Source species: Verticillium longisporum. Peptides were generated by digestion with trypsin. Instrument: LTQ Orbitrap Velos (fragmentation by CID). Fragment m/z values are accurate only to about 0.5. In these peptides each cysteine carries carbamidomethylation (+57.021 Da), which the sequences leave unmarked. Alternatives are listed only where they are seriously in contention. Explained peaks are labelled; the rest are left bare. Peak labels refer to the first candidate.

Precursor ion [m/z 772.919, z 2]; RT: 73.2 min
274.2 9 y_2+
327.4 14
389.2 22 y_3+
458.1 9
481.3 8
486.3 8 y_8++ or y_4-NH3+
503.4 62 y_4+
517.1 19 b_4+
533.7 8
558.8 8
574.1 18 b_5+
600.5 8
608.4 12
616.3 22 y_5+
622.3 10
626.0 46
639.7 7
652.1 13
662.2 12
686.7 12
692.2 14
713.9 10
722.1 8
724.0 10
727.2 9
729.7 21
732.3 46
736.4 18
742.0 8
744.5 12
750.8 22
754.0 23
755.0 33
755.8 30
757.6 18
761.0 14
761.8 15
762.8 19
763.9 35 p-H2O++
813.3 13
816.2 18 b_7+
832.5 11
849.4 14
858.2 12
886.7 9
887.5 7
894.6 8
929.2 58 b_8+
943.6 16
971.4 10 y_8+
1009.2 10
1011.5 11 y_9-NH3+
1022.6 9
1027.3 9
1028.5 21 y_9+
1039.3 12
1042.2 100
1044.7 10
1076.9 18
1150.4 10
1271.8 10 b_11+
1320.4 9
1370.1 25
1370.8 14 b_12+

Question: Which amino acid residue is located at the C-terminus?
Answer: It is arginine (R).

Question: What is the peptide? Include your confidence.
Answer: [+27.9949]-FELVGLELLNDVR
ID confidence: strong

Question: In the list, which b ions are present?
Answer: b4, b5, b7, b8, b11 and b12.

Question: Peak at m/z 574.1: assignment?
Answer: The peak at m/z 574.1 comes from b_5+, that is, the first 5 residues (FELVG), charge 1+.

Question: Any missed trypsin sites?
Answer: No, none.